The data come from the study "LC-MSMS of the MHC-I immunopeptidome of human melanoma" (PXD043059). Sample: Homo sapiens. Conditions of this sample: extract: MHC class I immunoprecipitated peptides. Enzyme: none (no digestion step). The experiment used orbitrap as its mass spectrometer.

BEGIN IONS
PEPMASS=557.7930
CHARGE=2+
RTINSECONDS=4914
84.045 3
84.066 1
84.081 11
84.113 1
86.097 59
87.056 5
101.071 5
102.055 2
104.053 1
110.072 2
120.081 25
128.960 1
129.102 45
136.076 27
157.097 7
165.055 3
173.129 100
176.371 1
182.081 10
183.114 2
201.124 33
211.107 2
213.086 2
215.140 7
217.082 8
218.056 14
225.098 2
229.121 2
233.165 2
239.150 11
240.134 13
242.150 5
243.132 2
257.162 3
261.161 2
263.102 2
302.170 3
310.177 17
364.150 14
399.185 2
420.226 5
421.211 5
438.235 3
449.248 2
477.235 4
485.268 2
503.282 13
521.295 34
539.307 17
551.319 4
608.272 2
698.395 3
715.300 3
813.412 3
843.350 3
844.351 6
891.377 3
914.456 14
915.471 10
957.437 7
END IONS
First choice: SLTDFIQKY 99%
Precursor mass error: +0.7 ppm | Intensity explained: 64% | Backbone bonds with an ion: 7 of 8 | Protein match: Lysine--tRNA ligase (KARS1, Q15046) | Taxon: Homo sapiens | Neutral mass: 1113.571 Da | Order taken from the database: S1-L2
Assigned peaks:
imm Q-NH3	84.05
imm K-NH3	84.08
imm L/I	86.10
imm Q	101.07
imm F	120.08
imm Y	136.08
a2	173.13
y1	182.08
b2-H2O	183.11
b2	201.12
internal LT	215.14
internal TD	217.08
internal FI-CO	233.17
internal IQ	242.15
internal QK	257.16
internal FI	261.16
internal DF	263.10
b3	302.17
y2	310.18
internal TDF	364.15
b4-H2O	399.19
y3-H2O	420.23
y3-NH3	421.21
y3	438.24
internal LTDF	477.24
y4	551.32
y5	698.40
y6	813.41
y7	914.46